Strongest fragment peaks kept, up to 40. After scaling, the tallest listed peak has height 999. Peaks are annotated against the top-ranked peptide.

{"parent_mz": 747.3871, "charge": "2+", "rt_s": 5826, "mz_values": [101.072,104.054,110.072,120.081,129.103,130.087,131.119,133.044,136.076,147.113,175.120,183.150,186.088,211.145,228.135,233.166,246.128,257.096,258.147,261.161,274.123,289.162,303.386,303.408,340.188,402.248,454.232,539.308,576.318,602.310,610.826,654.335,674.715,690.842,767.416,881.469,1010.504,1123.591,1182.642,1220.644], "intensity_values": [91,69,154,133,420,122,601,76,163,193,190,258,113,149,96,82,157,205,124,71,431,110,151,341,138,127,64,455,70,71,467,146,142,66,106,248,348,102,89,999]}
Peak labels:
110.072: immonium H
133.044: immonium C(cam)
175.120: y1
183.150: int(PL-CO)
211.145: int(PL)
228.135: int(NL)
246.128: a2
274.123: b2
289.162: y2
340.188: int(PLE)
402.248: y3
454.232: int(PLEN)
539.308: y4
602.310: y10-NH3++
610.826: y10++
654.335: y5
690.842: y11++
767.416: y6
881.469: y7
1010.504: y8
1123.591: y9
1220.644: y10
Best match: LC[Carbamidomethyl]PLENLDHINR - secure, 99%
PTMs: carbamidomethylation on C2
Chemical formula: C63H104N20O20S
Mass error: +9.4 ppm
Share of listed intensity explained: 61%
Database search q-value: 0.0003
Protein: Mitochondrial-processing peptidase subunit alpha (Mppa, Q7K3W2)
Residues: 251-262
Protein's organism: Drosophila melanogaster
Precursor neutral mass: 1492.760 Da

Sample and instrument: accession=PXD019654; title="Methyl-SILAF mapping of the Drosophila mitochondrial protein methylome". The sample was sourced from Drosophila melanogaster. Peptides were produced with trypsin as the protease. Fragmented using HCD.